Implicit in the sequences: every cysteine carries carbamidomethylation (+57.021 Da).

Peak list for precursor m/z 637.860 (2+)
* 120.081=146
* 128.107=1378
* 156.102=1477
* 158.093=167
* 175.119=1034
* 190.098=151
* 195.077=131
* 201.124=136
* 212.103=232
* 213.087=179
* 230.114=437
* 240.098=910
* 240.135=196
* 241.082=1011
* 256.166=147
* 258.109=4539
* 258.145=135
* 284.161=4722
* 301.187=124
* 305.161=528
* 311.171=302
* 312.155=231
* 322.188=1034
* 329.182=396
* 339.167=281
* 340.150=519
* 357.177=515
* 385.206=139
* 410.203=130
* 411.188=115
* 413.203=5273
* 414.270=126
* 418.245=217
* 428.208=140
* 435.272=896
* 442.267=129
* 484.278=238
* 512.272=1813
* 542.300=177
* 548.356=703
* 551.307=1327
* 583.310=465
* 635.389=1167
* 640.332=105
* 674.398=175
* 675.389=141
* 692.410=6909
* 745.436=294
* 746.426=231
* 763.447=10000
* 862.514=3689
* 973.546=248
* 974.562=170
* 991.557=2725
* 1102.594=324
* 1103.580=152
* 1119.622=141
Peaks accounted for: y1 +R 175.12, y2 +F 322.19, y3 +I 435.27, y4 +L 548.36, y5 +S 635.39, y6 +G 692.41, y7 +A 763.45, y8 +V 862.51, y9 +E 991.56, y10 +Q 1119.62, b1 +(ac)-I 156.10, b2 +Q 284.16, b3 +E 413.20, b4 +V 512.27, b5 +A 583.31, b6 +G 640.33, y1-NH3 158.09, y2-NH3 305.16, y3-NH3 418.25, y6-H2O 674.40, y6-NH3 675.39, y7-H2O 745.44, y7-NH3 746.43, y9-H2O 973.55, y10-NH3 1102.59, y10-H2O++ 551.31, a1 128.11, a2 256.17, a3 385.21, a4 484.28, internal-SL 201.12, internal-QE-CO 230.11, internal-QE-H2O 240.10, internal-GSL-H2O 240.14, internal-QE 258.11, internal-GSL 258.15, internal-AGSL 329.18, internal-QEV-H2O 339.17, internal-QEV 357.18, imm F 120.08
Interpretation: (ac)-IQEVAGSLIFR
Confidence: 99%
Mods: acetylation on the N-terminus
Bonds covered: 10 of 10
Source protein: Resistin (RETN, Q9HD89)
Protein's organism: Homo sapiens
Residues whose order the peaks leave open: none

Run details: The sample analysed here came from Homo sapiens. For digestion, trypsin was used. Peptide fragmentation: HCD.